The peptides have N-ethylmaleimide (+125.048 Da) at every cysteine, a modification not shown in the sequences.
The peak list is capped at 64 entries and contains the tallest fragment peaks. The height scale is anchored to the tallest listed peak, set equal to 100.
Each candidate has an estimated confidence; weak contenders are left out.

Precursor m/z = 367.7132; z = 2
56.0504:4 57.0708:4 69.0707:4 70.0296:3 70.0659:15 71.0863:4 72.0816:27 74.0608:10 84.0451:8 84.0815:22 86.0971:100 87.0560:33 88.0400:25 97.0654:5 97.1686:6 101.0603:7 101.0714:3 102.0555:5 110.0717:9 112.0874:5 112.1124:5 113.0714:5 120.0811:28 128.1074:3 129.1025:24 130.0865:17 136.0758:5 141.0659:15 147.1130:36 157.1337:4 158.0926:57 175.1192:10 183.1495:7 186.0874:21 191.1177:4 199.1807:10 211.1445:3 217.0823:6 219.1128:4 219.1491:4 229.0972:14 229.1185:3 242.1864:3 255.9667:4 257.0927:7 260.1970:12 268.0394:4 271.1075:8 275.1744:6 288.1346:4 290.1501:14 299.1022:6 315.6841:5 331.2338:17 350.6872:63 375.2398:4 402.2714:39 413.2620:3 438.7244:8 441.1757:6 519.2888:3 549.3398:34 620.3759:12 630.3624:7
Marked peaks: 147.1130 = y1; 260.1970 = y2; 331.2338 = y3; 402.2714 = y4; 549.3398 = y5; 275.1744 = y5^2; 620.3759 = y6; 186.0874 = b2; 129.1025 = y1-H2O; 130.0865 = y1-NH3; 242.1864 = y2-H2O; 87.0560 = a1; 158.0926 = a2; 191.1177 = internal-AF-CO; 219.1128 = internal-AF; 290.1501 = internal-AFA; 84.0815 = immonium K-NH3; 86.0971 = immonium L/I; 120.0811 = immonium F
Sequence: NAFAAIK, probability 99%
Modifications: none
Elemental formula: C34H55N9O9
Share of listed intensity explained: 57%
Cleavages seen: 6 of 6
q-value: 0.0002
Observed mass: 733.412 Da
Stretches of unproven order: none

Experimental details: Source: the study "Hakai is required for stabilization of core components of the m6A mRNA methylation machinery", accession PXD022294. Species of origin: Drosophila melanogaster. Conditions of this sample: strain: S2R+; material: cells; genotype: control knockdown (lacZ dsRNA). The proteins had been digested by trypsin. The spectra come from Q Exactive Plus, and fragmentation was by HCD.